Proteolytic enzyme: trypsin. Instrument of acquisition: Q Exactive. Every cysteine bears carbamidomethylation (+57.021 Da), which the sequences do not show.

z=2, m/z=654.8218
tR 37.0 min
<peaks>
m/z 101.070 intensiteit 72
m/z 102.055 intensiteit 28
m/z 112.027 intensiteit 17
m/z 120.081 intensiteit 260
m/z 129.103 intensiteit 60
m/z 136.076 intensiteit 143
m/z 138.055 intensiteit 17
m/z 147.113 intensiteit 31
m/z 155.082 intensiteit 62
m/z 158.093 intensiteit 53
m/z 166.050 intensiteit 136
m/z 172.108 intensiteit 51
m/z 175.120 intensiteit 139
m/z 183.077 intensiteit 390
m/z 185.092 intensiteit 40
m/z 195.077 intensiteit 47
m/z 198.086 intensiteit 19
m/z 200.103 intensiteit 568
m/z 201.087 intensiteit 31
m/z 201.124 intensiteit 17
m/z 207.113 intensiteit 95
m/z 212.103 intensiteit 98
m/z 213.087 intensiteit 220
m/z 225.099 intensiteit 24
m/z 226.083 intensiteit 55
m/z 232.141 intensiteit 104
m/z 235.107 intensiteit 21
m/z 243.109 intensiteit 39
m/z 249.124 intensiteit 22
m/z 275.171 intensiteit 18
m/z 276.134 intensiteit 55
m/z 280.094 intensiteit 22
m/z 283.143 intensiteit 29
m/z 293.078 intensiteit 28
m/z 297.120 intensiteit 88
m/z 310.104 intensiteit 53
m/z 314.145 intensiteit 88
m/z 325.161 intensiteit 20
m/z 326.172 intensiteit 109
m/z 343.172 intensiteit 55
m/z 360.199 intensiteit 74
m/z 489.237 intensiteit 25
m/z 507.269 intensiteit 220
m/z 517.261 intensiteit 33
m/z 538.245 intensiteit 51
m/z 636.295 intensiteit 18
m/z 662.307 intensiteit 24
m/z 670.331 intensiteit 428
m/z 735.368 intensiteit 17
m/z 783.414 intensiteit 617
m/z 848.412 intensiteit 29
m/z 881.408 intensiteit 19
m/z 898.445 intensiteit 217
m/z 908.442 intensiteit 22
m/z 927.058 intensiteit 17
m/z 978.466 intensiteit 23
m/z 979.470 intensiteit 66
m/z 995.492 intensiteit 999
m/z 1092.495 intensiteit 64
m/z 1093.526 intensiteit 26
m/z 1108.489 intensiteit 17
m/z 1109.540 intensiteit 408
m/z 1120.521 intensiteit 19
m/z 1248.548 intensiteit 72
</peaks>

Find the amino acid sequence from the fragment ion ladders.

Neutral precursor mass: 1307.629 Da, from m/z 654.8218 at charge 2+.

y ladder, read from the C-terminal end, beginning with water plus a proton (19.018):
y1 175.120: +156.102 = R
y2 232.141: +57.021 = G
y3 360.199: +128.058 = Q
y4 507.269: +147.070 = F
y5 670.331: +163.062 = Y
y6 783.414: +113.083 = L/I
y7 898.445: +115.031 = D
y8 995.492: +97.047 = P
y9 1109.540: +114.048 = N
Step from the final y ion to the whole peptide (MH+): 199.10 = a mass that would fit A + Q

b ions: N-terminus first, starting mass one proton (1.007):
b2 200.103: +199.096 = a mass that would fit A + Q
b3 314.145: +114.042 = N

Sequence with mass gaps: [gap 199.096]NPDLYFQGR. L = Leu or Ile.

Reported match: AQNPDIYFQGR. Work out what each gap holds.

- AQ: calculated 199.096, observed 199.096
Its calculated mass is 1307.626 Da, and the precursor gives 1307.629.

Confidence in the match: high
Ion assignments: 101.070 is imm(Q), 120.081 is imm(F), 136.076 is imm(Y), 158.093 is y1-NH3, 172.108 is a2, 175.120 is y1, 183.077 is b2-NH3, 185.092 is int(PD-CO), 200.103 is b2, 212.103 is int(NP), 213.087 is int(PD), 232.141 is y2, 243.109 is int(QN), 276.134 is int(FQ), 297.120 is b3-NH3, 314.145 is b3, 326.172 is int(PDI), 343.172 is y3-NH3, 360.199 is y3, 489.237 is int(PDIY), 507.269 is y4, 670.331 is y5, 783.414 is y6, 881.408 is y7-NH3, 898.445 is y7, 978.466 is y8-NH3, 995.492 is y8, 1109.540 is y9